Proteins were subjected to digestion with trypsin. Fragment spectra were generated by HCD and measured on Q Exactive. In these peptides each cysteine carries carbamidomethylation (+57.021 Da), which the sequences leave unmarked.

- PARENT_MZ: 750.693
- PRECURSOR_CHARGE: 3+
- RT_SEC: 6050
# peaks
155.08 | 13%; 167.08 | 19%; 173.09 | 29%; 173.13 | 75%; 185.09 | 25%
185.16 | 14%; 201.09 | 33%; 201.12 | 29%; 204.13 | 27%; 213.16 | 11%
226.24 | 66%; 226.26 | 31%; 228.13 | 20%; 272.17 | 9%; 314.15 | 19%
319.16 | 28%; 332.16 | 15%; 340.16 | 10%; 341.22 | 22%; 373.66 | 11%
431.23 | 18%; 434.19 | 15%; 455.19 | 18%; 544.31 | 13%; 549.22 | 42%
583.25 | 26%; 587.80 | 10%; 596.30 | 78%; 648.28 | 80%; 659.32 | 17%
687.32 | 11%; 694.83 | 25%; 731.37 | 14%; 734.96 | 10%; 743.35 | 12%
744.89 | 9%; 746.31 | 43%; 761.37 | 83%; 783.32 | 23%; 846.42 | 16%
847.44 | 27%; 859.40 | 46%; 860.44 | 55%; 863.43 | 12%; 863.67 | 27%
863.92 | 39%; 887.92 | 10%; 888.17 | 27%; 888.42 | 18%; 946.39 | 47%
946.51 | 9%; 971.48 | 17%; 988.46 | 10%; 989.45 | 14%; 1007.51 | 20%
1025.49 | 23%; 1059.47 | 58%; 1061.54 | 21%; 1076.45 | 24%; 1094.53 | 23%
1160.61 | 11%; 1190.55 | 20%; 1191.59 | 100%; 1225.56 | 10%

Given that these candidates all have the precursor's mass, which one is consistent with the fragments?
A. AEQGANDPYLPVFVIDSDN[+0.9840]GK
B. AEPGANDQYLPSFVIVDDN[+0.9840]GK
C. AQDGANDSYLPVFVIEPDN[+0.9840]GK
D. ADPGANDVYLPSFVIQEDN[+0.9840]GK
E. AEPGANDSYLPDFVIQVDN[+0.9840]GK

The answer is B.

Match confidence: confident
Interpreted peaks:
internal PG: 155.08
internal PS-18: 167.08
a2: 173.09
internal PS: 185.09
internal VI-28: 185.16
b2: 201.09
y2: 204.13
internal VI: 213.16
internal PSF-18: 314.15
y3: 319.16
internal PSF: 332.16
internal PGAN: 340.16
internal PSFV: 431.23
y4: 434.19
internal PGAND: 455.19
internal PSFVI: 544.31
y5: 549.22
internal PGANDQ: 583.25
y11^2+: 596.30
y6: 648.28
y7-18: 743.35
y7: 761.37
b8: 783.32
y8: 860.44
b9: 946.39
y9: 1007.51
y19^2+: 1025.49
b10: 1059.47
y10: 1094.53
y11: 1191.59
b12-18: 1225.56